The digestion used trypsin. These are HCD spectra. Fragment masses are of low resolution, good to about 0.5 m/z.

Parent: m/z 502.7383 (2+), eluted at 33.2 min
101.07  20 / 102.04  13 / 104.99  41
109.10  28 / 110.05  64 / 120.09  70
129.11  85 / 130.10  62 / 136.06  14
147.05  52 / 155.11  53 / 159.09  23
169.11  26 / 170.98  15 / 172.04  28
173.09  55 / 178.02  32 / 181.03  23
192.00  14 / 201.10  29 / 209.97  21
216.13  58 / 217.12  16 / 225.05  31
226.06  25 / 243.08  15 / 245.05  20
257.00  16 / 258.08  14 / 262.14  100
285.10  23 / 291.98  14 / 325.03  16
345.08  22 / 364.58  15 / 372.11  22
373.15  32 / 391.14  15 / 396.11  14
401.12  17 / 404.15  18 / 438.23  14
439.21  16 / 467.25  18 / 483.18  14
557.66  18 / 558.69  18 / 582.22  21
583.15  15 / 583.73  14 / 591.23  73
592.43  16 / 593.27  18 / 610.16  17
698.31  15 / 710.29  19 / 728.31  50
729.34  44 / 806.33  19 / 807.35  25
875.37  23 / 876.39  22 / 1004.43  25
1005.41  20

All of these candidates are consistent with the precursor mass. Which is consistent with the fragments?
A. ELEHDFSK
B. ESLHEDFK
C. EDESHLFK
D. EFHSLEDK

D
Matching b and y ions: 5 for A, 5 for B, 4 for C and 9 for D.

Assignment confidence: secure, 99%
Fragment matches:
147.05 y1
262.14 y2
391.14 y3
591.23 y5
728.31 y6
875.37 y7
438.23 y7^2
129.11 y1-H2O
245.05 y2-NH3
373.15 y3-H2O
710.29 y6-H2O
396.11 b3-H2O
483.18 b4-H2O
110.05 imm H
120.09 imm F